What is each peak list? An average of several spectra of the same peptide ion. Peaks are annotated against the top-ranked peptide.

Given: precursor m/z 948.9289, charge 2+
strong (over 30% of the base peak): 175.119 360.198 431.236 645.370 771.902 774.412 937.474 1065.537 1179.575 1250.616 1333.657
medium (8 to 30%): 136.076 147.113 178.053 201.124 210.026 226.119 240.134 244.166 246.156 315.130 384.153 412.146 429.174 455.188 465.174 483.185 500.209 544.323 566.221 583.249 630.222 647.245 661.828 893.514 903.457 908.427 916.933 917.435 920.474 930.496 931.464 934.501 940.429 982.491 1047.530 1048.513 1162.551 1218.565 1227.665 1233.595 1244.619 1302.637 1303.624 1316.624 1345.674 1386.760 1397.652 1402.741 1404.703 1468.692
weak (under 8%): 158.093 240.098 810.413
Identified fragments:
- 175.119: y1 +R
- 246.156: y2 +A
- 360.198: y3 +N
- 431.236: y4 +A
- 544.323: y5 +L
- 645.370: y6 +T
- 774.412: y7 +E
- 937.474: y8 +Y
- 1065.537: y9 +Q
- 1179.575: y10 +N
- 1250.616: y11 +A
- 1397.652: y12 +M(+15.99)
- 1468.692: y13 +A
- 315.130: b4
- 429.174: b5 +N
- 500.209: b6 +A
- 647.245: b7 +M(+15.99)
- 158.093: y1-NH3
- 1047.530: y9-H2O
- 1048.513: y9-NH3
- 1162.551: y10-NH3
- 1233.595: y11-NH3
- 1333.657: y12-CH4SO
- 1404.703: y13-CH4SO
- 412.146: b5-NH3
- 483.185: b6-NH3
- 583.249: b7-CH4SO
- 630.222: b7-NH3
- 916.933: precursor-CH4SO++
- 136.076: imm(Y)
- 917.435: precursor-CH4SO++ 13C
Sequence: AAGDNAM(+15.99)ANQYETLANAR - near certain, 99%
Formula: C76H121N25O30S
Intensity explained: 67%
Backbone bonds with an ion: 14 of 17
Protein: Periplasmic trehalase (treA, P13482)
Species: Escherichia coli
Order not shown by the fragments: A1-D4

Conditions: Source organism: Escherichia coli. Dissociation method: HCD.